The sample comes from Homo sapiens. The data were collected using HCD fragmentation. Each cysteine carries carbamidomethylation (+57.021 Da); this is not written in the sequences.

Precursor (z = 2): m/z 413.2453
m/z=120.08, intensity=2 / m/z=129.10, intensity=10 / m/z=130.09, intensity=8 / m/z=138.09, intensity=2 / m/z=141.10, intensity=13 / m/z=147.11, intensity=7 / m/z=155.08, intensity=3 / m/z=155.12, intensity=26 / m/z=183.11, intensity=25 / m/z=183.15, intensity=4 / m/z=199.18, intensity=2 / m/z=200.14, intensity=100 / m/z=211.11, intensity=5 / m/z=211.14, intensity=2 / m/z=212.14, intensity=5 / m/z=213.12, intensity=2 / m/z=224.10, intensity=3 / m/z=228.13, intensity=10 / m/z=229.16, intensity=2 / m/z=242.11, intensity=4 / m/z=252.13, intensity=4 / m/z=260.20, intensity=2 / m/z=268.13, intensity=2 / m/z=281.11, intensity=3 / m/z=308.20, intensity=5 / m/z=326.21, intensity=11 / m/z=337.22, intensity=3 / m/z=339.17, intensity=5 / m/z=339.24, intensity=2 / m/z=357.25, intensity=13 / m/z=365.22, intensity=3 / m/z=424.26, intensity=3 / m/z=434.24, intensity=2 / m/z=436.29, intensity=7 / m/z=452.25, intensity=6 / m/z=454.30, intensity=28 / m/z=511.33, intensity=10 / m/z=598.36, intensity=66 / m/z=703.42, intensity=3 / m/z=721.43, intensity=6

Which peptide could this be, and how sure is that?
NISGPPLK [99%]

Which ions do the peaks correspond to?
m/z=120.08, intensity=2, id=unassigned / m/z=129.10, intensity=10, id=y1-H2O / m/z=130.09, intensity=8, id=y1-NH3 / m/z=138.09, intensity=2, id=unassigned / m/z=141.10, intensity=13, id=unassigned / m/z=147.11, intensity=7, id=y1 / m/z=155.08, intensity=3, id=internal GP / m/z=155.12, intensity=26, id=unassigned / m/z=183.11, intensity=25, id=unassigned / m/z=183.15, intensity=4, id=internal PL-CO / m/z=199.18, intensity=2, id=unassigned / m/z=200.14, intensity=100, id=a2 / m/z=211.11, intensity=5, id=b2-NH3 / m/z=211.14, intensity=2, id=internal PL / m/z=212.14, intensity=5, id=unassigned / m/z=213.12, intensity=2, id=unassigned / m/z=224.10, intensity=3, id=internal SGP-H2O / m/z=228.13, intensity=10, id=b2 / m/z=229.16, intensity=2, id=unassigned / m/z=242.11, intensity=4, id=internal SGP / m/z=252.13, intensity=4, id=internal GPP / m/z=260.20, intensity=2, id=y2 / m/z=268.13, intensity=2, id=unassigned / m/z=281.11, intensity=3, id=unassigned / m/z=308.20, intensity=5, id=internal PPL / m/z=326.21, intensity=11, id=unassigned / m/z=337.22, intensity=3, id=unassigned / m/z=339.17, intensity=5, id=internal SGPP / m/z=339.24, intensity=2, id=y3-H2O / m/z=357.25, intensity=13, id=y3 / m/z=365.22, intensity=3, id=internal GPPL / m/z=424.26, intensity=3, id=unassigned / m/z=434.24, intensity=2, id=unassigned / m/z=436.29, intensity=7, id=y4-H2O / m/z=452.25, intensity=6, id=unassigned / m/z=454.30, intensity=28, id=y4 / m/z=511.33, intensity=10, id=y5 / m/z=598.36, intensity=66, id=y6 / m/z=703.42, intensity=3, id=unassigned / m/z=721.43, intensity=6, id=unassigned

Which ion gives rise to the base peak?
m/z 200.14, ion a2, the first 2 residues (NI), charge 1+, minus CO.

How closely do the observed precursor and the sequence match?
The calculated m/z comes out at 413.2451, for an error of +0.5 ppm.

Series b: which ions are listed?
b2.